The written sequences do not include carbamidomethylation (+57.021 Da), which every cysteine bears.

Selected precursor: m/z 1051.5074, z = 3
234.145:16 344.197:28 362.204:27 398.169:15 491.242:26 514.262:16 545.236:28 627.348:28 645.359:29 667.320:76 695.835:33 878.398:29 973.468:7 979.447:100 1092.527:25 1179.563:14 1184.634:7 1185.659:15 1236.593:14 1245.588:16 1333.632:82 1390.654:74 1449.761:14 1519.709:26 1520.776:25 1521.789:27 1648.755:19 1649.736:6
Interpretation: FTLSTLPANDFPTVEEGPGSLTCNLEQSK
Reliability: very high
Modified residues: only the fixed ones | Calculated mass: 3151.5020 Da | Share of listed intensity explained: 83% | Bonds covered: 14 of 28 | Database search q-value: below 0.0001 | Protein match: Beta sliding clamp (dnaN, P0A120) | Order taken from the database: F1-L3, S4-L6, P7-F11, P12-V14, C23-L25, E26-Q27, S28-K29
Peak labels: 234.145 y2 | 344.197 b3-H2O | 362.204 b3 | 398.169 int. PAND | 491.242 y4 | 545.236 int. PANDF | 645.359 b6-H2O | 667.320 y12 2+ | 695.835 y13 2+ | 878.398 y7 | 973.468 y18 2+ | 979.447 y8 | 1092.527 y9 | 1179.563 y10 | 1236.593 y11 | 1245.588 y23 2+ | 1333.632 y12 | 1390.654 y13 | 1519.709 y14 | 1648.755 y15

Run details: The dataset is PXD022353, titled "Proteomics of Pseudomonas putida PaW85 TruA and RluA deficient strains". The biological material was derived from Pseudomonas putida KT2440. Conditions of this sample: strain: PaW85 (KT2440 isogenic); material: whole cells; genotype: rluA deletion; medium: M9 glucose + casamino acids; time: mid-log phase. Enzyme: trypsin. Instrument = LTQ Orbitrap XL.